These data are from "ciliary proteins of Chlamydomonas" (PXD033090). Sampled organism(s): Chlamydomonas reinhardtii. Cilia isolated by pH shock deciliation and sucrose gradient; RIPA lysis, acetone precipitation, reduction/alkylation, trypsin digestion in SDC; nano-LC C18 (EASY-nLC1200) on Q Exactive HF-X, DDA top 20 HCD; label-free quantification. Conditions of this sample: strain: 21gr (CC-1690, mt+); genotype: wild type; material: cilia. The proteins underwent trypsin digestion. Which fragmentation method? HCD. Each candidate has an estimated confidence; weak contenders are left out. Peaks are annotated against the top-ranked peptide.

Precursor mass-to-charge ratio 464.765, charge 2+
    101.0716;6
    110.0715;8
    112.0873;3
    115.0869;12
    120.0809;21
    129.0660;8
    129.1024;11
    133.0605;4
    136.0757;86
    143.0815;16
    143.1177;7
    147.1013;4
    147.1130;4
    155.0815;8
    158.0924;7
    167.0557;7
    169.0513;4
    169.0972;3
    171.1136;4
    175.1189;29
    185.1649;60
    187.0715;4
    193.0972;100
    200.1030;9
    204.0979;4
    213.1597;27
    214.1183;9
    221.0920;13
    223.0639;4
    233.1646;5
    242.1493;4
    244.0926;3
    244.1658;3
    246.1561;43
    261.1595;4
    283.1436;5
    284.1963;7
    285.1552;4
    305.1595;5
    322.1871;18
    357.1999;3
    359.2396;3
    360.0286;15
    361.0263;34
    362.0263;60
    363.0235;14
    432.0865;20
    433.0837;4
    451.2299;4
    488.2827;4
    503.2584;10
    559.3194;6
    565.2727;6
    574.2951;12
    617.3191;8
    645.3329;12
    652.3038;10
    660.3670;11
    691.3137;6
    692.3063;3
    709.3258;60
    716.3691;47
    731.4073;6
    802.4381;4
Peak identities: 185.16 a2, 716.37 y8, 246.16 y2, 175.12 y1, 213.16 b2, 574.30 y6, 645.33 y7, 503.26 y5, 214.12 int(AAA), 284.20 b3, 158.09 y1-NH3, 285.16 int(AAAA), 242.15 int(VAA), 112.09 imm. R-NH3
Top candidate: LVAAAAADAR
Confidence: 99%
Calculated monoisotopic mass: 927.5138 Da
Explained intensity: 29%
Backbone bonds with an ion: 6 of 9
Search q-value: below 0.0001
Source protein: Uncharacterized protein (CHLRE_03g202001v5, A0A2K3DZM3)
Measured neutral mass: 927.515 Da
Further peaks fit a co-eluting peptide: GYGSNEFR, charge 2, m/z 465.21; its peaks: 221.09 b2, 322.19 y2, 451.23 y3, 565.27 y4, 652.30 y5, 709.33 y6